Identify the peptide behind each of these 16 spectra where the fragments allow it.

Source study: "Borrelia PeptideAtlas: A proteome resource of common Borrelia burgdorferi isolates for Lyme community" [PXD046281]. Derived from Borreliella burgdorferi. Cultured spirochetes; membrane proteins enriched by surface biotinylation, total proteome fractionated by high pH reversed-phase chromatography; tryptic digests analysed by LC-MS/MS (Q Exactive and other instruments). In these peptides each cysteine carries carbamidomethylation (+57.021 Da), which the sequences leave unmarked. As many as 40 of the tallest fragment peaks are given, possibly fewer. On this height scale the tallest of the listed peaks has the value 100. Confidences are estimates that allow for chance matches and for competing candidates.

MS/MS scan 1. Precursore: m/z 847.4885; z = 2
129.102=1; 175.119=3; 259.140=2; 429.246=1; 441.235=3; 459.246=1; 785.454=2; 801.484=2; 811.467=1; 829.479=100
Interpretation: no reliable match

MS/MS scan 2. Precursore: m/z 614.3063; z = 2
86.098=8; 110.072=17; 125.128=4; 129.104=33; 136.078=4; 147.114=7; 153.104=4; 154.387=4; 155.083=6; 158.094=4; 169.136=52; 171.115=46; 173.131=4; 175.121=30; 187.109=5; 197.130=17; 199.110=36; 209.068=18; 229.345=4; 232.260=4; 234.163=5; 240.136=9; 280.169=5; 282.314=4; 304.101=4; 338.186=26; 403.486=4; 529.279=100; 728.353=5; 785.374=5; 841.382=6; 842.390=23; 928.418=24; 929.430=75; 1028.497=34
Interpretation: unidentified

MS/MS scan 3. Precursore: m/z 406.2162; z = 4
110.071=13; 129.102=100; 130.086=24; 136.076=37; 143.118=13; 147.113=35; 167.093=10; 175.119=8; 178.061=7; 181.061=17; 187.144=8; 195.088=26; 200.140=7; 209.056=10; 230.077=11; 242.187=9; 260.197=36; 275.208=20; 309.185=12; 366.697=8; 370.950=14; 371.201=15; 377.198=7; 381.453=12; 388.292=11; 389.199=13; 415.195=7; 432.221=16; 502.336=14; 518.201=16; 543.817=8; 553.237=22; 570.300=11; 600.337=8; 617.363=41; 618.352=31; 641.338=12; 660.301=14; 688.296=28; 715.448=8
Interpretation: unknown

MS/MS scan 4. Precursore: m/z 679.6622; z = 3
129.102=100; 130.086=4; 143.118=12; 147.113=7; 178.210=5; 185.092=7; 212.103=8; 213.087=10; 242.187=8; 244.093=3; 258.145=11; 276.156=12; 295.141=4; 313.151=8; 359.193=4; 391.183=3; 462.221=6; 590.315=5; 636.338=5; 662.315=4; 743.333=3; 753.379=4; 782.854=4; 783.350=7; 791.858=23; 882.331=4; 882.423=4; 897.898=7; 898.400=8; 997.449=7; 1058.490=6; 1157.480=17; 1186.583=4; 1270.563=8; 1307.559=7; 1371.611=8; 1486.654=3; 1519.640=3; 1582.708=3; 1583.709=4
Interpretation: no reliable match

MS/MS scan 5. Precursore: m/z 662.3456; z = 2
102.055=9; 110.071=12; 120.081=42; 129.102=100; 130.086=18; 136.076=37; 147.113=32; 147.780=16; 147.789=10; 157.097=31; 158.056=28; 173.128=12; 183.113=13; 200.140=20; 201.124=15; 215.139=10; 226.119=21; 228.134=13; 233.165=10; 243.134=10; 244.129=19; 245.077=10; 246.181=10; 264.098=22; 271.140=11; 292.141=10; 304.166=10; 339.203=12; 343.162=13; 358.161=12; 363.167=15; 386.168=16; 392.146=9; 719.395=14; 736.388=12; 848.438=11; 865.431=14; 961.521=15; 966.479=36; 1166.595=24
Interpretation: (+42.01)-ISLTEEDFVVK as its M+2 isotope [90%]
Mods: acetylation on the N-terminus; Molecular formula: C60H96N12O21; Residues whose order the peaks leave open: E6-V9
Identified fragments: {"129.102": "y1-H2O", "120.081": "imm(F)", "966.479": "y8", "147.113": "y1", "1166.595": "y10", "130.086": "y1-NH3", "865.431": "y7", "736.388": "y6", "215.139": "a2", "246.181": "y2", "243.134": "b2", "102.055": "imm(E)", "392.146": "internal EDF"}

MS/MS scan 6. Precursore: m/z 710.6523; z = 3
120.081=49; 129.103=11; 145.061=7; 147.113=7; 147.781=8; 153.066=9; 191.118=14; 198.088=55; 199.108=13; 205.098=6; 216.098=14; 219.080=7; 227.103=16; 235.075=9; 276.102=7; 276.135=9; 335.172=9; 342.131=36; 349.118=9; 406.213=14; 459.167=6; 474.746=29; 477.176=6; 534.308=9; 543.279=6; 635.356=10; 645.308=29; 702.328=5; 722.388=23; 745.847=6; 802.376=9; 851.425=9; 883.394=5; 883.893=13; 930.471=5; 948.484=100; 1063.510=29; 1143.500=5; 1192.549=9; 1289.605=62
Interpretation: GSAFGAM(+15.99)SNPEDPESTKCVK as its M+2 isotope [99%]
Mods: oxidation on M7; Molecular formula: C87H138N24O34S2; Residues whose order the peaks leave open: G1-S2, G5-M7, C18-V19
Identified fragments: {"948.484": "y8", "1289.605": "y11", "198.088": "b3-H2O", "120.081": "imm(F)", "342.131": "internal PED", "1063.510": "y9", "474.746": "y8 2+", "645.308": "y11 2+", "722.388": "y6", "227.103": "internal PE", "216.098": "b3", "406.213": "y3", "883.893": "y16 2+ iso1", "199.108": "internal PE-CO", "129.103": "y1-H2O", "635.356": "y5", "349.118": "internal M(+15.99)SN", "534.308": "y4", "276.135": "internal AFG", "235.075": "internal M(+15.99)S", "851.425": "y7", "1192.549": "y10", "276.102": "internal GAM(+15.99)", "145.061": "b2", "147.113": "y1", "219.080": "internal AM(+15.99)", "205.098": "internal FG", "543.279": "internal PESTK", "745.847": "y13 2+", "883.394": "y16 2+", "702.328": "y12 2+", "930.471": "y8-H2O"}

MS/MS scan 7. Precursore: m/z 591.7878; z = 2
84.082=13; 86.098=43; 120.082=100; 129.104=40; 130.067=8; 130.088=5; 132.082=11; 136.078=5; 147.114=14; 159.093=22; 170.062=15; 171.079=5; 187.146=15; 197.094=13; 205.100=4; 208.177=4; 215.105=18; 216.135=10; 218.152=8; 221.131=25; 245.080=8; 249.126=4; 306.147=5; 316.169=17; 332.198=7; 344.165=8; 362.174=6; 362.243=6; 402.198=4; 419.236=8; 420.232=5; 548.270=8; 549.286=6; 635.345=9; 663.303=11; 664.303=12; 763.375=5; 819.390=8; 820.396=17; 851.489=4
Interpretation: unidentified

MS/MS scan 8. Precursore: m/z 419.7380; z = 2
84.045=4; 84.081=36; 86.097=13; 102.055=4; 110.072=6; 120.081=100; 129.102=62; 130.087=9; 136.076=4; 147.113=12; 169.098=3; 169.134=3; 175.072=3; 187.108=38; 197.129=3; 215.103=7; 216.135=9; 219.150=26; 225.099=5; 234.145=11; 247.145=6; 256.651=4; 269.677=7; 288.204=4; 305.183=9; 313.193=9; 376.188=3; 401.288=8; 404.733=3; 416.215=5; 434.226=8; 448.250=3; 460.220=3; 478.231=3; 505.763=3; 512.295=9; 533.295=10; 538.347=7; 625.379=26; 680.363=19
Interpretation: (+42.01)-LFIN(+0.98)ASK as its M+3 isotope [99%]
Mods: acetylation on the N-terminus and deamidation on N4; Molecular formula: C39H62N8O12; Residues whose order the peaks leave open: I3-N4
Identified fragments: {"120.081": "imm(F)", "129.102": "y1-H2O", "84.081": "imm(K-NH3)", "680.363": "y6", "86.097": "imm(L/I)", "147.113": "y1", "234.145": "y2", "533.295": "y5", "130.087": "y1-NH3", "305.183": "y3", "216.135": "y2-H2O", "376.188": "internal FIN(+0.98)"}

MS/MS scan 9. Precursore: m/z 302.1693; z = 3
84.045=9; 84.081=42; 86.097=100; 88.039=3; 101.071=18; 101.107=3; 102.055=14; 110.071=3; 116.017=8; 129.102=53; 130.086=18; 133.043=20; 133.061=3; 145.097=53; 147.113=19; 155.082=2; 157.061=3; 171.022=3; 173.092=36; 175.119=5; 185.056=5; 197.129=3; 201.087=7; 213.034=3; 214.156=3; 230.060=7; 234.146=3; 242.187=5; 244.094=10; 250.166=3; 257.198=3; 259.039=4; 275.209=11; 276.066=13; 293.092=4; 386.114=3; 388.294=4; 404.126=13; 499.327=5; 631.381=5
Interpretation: ICDQLKK [99%]
Mods: only the fixed ones; Molecular formula: C38H69N11O12S; Residues whose order the peaks leave open: I1-C2, D3-Q4
Identified fragments: {"86.097": "imm(L/I)", "129.102": "y1-H2O", "84.081": "imm(K-NH3)", "133.043": "imm(C(cam))", "147.113": "y1", "101.071": "imm(Q)", "130.086": "y1-NH3", "404.126": "internal CDQ", "275.209": "y2", "84.045": "imm(Q-NH3)", "631.381": "y5", "499.327": "y4-NH3", "388.294": "y3", "88.039": "imm(D)", "101.107": "imm(K)", "257.198": "y2-H2O", "250.166": "y4-NH3 2+"}

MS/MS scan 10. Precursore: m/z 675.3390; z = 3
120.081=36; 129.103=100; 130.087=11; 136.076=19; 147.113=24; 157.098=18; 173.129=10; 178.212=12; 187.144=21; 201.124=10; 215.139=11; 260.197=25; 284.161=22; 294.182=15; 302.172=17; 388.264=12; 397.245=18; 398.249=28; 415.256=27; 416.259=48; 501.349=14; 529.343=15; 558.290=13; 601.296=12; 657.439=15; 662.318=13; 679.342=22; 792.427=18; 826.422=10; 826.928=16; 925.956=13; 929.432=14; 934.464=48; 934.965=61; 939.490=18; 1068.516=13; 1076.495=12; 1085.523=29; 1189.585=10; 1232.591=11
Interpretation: (+42.01)-ISEGRPTTAEFLQEQFK as its M+1 isotope [90%]
Mods: acetylation on the N-terminus; Molecular formula: C90H139N23O30; Residues whose order the peaks leave open: S2-E3, G4-E10, Q13-Q15
Identified fragments: {"129.103": "y1-H2O", "934.965": "y16 2+ iso1", "934.464": "y16 2+", "120.081": "imm(F)", "147.113": "y1", "679.342": "y5", "792.427": "y6", "939.490": "y7", "826.928": "y14 2+ iso1", "294.182": "y2", "925.956": "y16-NH3 2+", "662.318": "y5-NH3", "130.087": "y1-NH3", "215.139": "a2", "826.422": "y14 2+"}

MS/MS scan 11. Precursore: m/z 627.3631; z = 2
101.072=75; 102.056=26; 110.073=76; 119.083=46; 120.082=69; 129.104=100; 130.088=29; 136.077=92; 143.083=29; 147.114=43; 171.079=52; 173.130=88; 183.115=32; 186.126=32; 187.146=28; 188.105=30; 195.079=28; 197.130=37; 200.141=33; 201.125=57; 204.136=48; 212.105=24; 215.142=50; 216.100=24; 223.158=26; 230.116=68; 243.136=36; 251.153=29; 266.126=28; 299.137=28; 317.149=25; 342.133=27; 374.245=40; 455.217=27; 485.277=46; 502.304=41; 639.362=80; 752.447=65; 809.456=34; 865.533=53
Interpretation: (+42.01)-ETIILHQGLGK as its M+3 isotope [99%]
Mods: acetylation on the N-terminus; Molecular formula: C56H95N15O17; Residues whose order the peaks leave open: E1-I3, G8-L9
Identified fragments: {"129.104": "y1-H2O", "639.362": "y6", "110.073": "imm(H)", "101.072": "imm(Q)", "752.447": "y7", "865.533": "y8", "204.136": "y2", "485.277": "y5-NH3", "147.114": "y1", "502.304": "y5", "374.245": "y4", "186.126": "y2-H2O", "130.088": "y1-NH3", "102.056": "imm(E)"}

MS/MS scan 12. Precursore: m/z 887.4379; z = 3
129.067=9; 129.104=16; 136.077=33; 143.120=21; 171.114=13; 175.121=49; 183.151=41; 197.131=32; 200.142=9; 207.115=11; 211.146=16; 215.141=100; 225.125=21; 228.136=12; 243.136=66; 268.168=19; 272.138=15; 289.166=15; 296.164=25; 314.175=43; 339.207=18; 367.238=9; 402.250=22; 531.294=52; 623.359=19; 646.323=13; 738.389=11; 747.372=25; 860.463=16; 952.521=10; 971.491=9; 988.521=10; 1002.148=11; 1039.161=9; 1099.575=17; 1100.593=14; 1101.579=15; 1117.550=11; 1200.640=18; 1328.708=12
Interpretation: not identified

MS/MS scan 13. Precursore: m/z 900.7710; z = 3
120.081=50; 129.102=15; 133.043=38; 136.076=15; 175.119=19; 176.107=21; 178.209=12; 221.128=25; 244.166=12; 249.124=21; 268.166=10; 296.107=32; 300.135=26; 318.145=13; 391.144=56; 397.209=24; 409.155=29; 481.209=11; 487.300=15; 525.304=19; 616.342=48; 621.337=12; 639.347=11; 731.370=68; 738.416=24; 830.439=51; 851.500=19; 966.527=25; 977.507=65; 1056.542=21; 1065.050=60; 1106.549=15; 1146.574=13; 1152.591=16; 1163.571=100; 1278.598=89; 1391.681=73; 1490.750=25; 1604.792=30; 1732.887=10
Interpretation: FTCYPGLEKNVLDGEFVDENVVR [99%]
Mods: only the fixed ones; Molecular formula: C120H182N30O39S; Residues whose order the peaks leave open: F1-T2, P5-E8, N20-V22
Identified fragments: {"1163.571": "y10", "1278.598": "y11", "1391.681": "y12", "731.370": "y6", "977.507": "y8", "1065.050": "y19 2+", "391.144": "b3-H2O", "830.439": "y7", "120.081": "imm(F)", "616.342": "y5", "133.043": "imm(C(cam))", "1604.792": "y14", "409.155": "b3", "1490.750": "y13", "221.128": "a2", "397.209": "internal PGLE", "249.124": "b2", "1056.542": "y19-NH3 2+", "525.304": "internal PGLEK", "175.119": "y1", "136.076": "imm(Y)", "487.300": "y4", "1106.549": "y9", "1146.574": "y20 2+", "318.145": "internal YPG", "639.347": "internal PGLEKN", "1732.887": "y15", "268.166": "internal PGL"}

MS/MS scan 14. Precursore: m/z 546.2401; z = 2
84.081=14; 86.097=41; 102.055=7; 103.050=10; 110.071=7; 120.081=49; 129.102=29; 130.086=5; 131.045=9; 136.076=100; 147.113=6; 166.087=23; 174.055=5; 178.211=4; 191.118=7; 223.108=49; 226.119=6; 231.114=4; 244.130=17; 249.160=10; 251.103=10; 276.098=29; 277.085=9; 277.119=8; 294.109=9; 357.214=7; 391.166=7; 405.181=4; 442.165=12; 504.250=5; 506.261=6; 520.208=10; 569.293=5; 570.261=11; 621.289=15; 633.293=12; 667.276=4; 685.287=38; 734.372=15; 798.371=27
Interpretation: (+42.01)-SYIDKM(+15.99)EF as its M+1 isotope [90%]
Mods: acetylation on the N-terminus and oxidation on M6; Molecular formula: C49H71N9O17S; Residues whose order the peaks leave open: S1-Y2, M6-E7
Identified fragments: {"136.076": "imm(Y)", "120.081": "imm(F)", "86.097": "imm(L/I)", "685.287": "y5", "798.371": "y6", "166.087": "y1", "244.130": "internal DK", "621.289": "y5-CH4SO", "734.372": "y6-CH4SO", "84.081": "imm(K-NH3)", "442.165": "y3", "570.261": "y4", "520.208": "internal DKM(+15.99)E", "277.085": "internal M(+15.99)E", "277.119": "y2-H2O", "357.214": "internal IDK", "102.055": "a1", "391.166": "internal DKM(+15.99)", "506.261": "y4-CH4SO", "504.250": "internal IDKM(+15.99)", "667.276": "y5-H2O", "405.181": "internal KM(+15.99)E"}

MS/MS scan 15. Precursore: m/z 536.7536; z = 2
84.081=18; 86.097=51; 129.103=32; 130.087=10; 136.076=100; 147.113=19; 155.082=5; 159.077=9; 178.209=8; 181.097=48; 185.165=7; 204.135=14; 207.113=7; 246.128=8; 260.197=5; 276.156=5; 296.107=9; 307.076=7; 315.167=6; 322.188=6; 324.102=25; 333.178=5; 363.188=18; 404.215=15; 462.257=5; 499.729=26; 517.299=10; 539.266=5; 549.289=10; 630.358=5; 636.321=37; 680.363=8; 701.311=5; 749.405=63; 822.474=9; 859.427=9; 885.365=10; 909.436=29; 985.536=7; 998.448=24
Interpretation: YCLSSVSEK [99%]
Mods: only the fixed ones; Molecular formula: C45H73N11O17S; Residues whose order the peaks leave open: none
Identified fragments: {"136.076": "imm(Y)", "749.405": "y7", "86.097": "imm(L/I)", "636.321": "y6", "129.103": "y1-H2O", "909.436": "y8", "324.102": "b2", "147.113": "y1", "363.188": "y3", "84.081": "imm(K-NH3)", "549.289": "y5", "130.087": "y1-NH3", "296.107": "a2", "276.156": "y2", "462.257": "y4"}

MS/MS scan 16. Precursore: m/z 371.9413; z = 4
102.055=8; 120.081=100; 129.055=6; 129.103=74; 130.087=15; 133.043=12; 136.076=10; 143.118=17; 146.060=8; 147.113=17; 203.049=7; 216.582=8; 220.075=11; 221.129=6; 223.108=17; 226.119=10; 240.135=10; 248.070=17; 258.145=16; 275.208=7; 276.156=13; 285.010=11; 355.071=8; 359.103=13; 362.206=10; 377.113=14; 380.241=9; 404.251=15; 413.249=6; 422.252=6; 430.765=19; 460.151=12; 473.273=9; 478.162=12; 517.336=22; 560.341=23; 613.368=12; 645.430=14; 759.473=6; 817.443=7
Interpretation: CSETFTNKLKEK [99%]
Mods: only the fixed ones; Molecular formula: C63H105N17O22S; Residues whose order the peaks leave open: C1-S2
Identified fragments: {"120.081": "imm(F)", "129.103": "y1-H2O", "517.336": "y4", "430.765": "y7 2+", "248.070": "b2", "147.113": "y1", "258.145": "y2-H2O", "404.251": "y3", "130.087": "y1-NH3", "377.113": "b3", "645.430": "y5", "359.103": "b3-H2O", "276.156": "y2", "460.151": "b4-H2O", "133.043": "a1", "478.162": "b4", "220.075": "a2", "380.241": "y6 2+", "102.055": "imm(E)", "422.252": "y7-NH3 2+", "759.473": "y6"}